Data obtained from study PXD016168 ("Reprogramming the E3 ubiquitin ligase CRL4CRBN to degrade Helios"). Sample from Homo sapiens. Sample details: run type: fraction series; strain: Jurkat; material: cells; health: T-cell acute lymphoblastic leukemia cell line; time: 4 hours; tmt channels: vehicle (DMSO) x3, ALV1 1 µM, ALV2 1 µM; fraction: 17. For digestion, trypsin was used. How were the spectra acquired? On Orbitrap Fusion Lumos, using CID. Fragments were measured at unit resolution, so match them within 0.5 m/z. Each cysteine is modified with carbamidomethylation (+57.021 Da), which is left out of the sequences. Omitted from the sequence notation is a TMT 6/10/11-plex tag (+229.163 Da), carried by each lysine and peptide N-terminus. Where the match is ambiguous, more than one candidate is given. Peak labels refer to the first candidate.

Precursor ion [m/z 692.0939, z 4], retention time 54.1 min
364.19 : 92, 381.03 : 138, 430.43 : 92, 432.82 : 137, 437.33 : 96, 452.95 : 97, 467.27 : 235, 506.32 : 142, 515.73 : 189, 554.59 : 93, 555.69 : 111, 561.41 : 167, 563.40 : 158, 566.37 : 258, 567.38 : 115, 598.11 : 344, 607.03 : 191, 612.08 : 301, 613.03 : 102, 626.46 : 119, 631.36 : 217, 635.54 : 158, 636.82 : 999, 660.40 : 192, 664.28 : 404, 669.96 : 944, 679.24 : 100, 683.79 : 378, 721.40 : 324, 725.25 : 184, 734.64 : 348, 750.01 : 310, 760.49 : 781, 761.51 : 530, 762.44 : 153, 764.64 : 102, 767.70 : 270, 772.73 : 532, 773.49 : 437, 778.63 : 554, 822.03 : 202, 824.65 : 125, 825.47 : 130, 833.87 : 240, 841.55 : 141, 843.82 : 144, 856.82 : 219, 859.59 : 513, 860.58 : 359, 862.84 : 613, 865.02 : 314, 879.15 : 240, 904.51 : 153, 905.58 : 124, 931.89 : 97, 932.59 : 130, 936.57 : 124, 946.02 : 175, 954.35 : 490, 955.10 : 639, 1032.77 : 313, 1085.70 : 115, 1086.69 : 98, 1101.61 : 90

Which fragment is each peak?
y3 467.27, y4 566.37, y7 904.51, y7^2 452.95, y13^2 772.73, y16^2 954.35, b2 430.43, b4 631.36, b5 760.49, b6 859.59, b8 1085.70, b9^2 612.08, b10^2 660.40, b13^2 833.87, b15^2 931.89, b13-H2O^2 824.65, y4 M+1 567.38, b6 M+1 860.58, b8 M+1 1086.69

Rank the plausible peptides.
SISNEVPEHPCVSPVSNHVYER
Confidence: confident